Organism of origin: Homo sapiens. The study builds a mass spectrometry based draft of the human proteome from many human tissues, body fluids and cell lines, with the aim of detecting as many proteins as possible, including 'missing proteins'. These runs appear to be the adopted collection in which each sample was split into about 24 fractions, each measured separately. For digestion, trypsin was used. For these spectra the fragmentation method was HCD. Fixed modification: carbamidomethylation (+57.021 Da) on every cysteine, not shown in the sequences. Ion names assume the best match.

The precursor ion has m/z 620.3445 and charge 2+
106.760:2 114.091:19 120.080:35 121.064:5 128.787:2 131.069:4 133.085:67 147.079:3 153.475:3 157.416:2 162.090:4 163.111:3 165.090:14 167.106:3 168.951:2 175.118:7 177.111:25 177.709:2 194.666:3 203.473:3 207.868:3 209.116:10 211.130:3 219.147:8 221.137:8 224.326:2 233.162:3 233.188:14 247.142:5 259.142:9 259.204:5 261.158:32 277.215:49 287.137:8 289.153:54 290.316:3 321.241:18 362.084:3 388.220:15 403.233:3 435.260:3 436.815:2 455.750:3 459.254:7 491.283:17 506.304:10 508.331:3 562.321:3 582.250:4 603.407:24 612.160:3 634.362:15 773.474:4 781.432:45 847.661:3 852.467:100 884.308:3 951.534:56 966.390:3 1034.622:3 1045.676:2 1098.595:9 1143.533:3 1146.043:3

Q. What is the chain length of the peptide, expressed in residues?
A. Number of residues: 10.

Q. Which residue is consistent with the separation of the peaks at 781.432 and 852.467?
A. Between the peaks lies a gap of 71.035, matching alanine (A), for which the residue mass is 71.037.

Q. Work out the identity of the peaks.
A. y1 +R 175.118, y4 +AFL 506.304, y5 +Q 634.362, y6 +F 781.432, y7 +A 852.467, y8 +V 951.534, y9 +F 1098.595, b2 +[Acetyl]-VF 289.153, b3 +V 388.220, b4 +A 459.254, a1 114.091, a2 261.158, int. FV-28 219.147, int. FV 247.142, imm. F 120.080

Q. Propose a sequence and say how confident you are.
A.
1. [Acetyl]-VFVAFQAFLR (high)

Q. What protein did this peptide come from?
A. Pancreatic adenocarcinoma up-regulated factor (ZG16B, Q96DA0), residues 86 to 95.